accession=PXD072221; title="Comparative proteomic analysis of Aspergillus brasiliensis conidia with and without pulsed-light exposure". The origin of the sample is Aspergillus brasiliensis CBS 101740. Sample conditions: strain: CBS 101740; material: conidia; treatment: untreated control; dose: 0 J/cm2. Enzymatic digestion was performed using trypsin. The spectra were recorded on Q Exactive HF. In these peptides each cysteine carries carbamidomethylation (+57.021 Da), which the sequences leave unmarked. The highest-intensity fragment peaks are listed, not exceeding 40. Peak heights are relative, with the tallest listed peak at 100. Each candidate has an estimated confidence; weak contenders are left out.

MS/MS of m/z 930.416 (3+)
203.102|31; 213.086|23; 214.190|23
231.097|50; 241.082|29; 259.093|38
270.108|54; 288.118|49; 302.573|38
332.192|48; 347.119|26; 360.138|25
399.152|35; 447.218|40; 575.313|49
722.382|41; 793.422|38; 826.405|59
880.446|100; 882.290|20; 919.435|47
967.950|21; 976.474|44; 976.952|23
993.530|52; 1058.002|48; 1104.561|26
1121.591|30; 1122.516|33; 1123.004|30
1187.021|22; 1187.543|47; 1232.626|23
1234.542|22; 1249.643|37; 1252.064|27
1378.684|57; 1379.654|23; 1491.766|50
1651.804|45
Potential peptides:
- GETEEEYNWCLEQQLSAFKDGQK - 0.99
PTMs: only the fixed ones
Matched intensity: 82%
Bonds covered: 18 of 22
Protein match: Adenosylhomocysteinase (ASPBRDRAFT_523937, A0A1L9UR08)
Position in protein: 105-127
Explained peaks: 332.192: y3 +GQK, 447.218: y4 +D, 575.313: y5 +K, 722.382: y6 +F, 793.422: y7 +A, 880.446: y8 +S, 993.530: y9 +L, 1121.591: y10 +Q, 1249.643: y11 +Q, 1378.684: y12 +E, 1491.766: y13 +L, 1651.804: y14 +C, 826.405: y14²⁺, 919.435: y15²⁺ +W, 976.474: y16²⁺ +N, 1058.002: y17²⁺ +Y, 1122.516: y18²⁺ +E, 1187.021: y19²⁺ +E, 288.118: b3 +GET, 1104.561: y10-NH3, 1232.626: y11-NH3, 967.950: y16-NH3²⁺, 270.108: b3-H2O, 399.152: b4-H2O, 203.102: int(ET-CO), 213.086: int(ET-H2O), 231.097: int(ET), 241.082: int(EE-H2O), 259.093: int(EE), 360.138: int(ETE)